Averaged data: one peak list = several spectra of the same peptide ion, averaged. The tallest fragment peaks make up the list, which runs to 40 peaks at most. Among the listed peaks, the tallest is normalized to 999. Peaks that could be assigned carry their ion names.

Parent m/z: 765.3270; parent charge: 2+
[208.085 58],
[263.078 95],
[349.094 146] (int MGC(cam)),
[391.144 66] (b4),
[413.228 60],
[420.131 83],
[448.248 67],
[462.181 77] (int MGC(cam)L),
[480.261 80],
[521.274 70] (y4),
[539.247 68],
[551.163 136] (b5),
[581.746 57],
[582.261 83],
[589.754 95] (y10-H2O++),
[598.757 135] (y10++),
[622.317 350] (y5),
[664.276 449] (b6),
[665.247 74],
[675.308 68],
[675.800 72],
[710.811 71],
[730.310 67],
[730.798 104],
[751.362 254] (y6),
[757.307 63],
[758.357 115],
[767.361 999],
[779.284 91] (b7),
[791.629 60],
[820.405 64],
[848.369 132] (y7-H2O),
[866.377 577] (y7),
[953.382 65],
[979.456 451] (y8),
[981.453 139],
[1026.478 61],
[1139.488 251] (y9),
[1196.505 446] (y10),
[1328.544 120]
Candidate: AMMGC(cam)LDETC(cam)TLK
Conf.: secure, 99%
Not ruled out: none close
Monoisotopic mass: 1528.6394 Da; Explained intensity: 57%; Order taken from the database: A1-M3, C10-K13

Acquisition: Source species: Zea mays. Method used for fragmentation: CID.